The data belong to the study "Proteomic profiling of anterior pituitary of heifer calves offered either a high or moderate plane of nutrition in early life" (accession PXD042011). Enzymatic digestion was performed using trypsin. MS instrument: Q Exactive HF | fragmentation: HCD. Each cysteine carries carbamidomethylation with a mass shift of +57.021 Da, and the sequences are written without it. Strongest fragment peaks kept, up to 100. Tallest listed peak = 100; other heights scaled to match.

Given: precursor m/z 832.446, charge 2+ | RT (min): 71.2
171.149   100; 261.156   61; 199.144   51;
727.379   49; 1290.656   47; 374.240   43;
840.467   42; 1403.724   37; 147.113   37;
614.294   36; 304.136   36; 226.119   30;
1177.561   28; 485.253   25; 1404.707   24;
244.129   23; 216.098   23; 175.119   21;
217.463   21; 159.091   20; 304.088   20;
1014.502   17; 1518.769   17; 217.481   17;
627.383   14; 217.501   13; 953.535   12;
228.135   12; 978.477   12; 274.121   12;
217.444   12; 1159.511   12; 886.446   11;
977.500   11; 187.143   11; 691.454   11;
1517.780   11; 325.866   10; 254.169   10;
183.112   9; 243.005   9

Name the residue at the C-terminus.
K (lysine).

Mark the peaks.
y1 +K 147.11; y2 +N 261.16; y3 +L 374.24; b3 +MAA 274.12; b8 886.45; b9 +Q 1014.50; b10 +Y 1177.56; b11 +L 1290.66; b12 +L 1403.72; b13 +N 1517.78; y2-17 244.13

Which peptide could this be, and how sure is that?
MAALDREVQYLLNK
Probability: 99%
Close rivals: none

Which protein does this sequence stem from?
Hypoxia up-regulated protein 1 (HYOU1, A0A3Q1MJM1), residues 942 to 955.

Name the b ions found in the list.
b3, b8, b9, b10, b11, b12 and b13.

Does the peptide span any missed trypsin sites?
Total missed: 1 (after R6).